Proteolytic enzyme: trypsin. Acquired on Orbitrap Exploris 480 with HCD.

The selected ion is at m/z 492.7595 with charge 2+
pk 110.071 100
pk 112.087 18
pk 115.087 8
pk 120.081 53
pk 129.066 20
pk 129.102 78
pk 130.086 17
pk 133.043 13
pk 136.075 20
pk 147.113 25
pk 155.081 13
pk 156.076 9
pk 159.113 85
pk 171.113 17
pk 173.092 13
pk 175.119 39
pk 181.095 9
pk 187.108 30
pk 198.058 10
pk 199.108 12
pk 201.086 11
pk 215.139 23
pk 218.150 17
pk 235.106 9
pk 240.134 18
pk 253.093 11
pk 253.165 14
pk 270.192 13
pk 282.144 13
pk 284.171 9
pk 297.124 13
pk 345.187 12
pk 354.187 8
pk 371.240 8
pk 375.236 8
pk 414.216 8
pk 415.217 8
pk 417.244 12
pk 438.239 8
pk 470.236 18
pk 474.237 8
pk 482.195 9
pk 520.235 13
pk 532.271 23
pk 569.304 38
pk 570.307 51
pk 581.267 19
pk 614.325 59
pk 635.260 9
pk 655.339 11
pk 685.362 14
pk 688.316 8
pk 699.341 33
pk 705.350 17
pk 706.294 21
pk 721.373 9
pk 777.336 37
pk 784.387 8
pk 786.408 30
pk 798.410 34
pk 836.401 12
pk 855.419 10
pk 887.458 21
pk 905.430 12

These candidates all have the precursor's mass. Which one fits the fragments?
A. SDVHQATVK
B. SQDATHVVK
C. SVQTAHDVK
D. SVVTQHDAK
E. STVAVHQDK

Answer: D
The b and y ions that match come to 1 for A, 1 for B, 4 for C, 6 for D and 1 for E.

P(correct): 99%
What each peak is: y(1) = 147.113; y(2) = 218.150; y(4) = 470.236; y(6) = 699.341; y(7) = 798.410; b(2) = 187.108; y(1)-H2O = 129.102; y(1)-NH3 = 130.086; y(5)-NH3 = 581.267; a(2) = 159.113; imm(H) = 110.071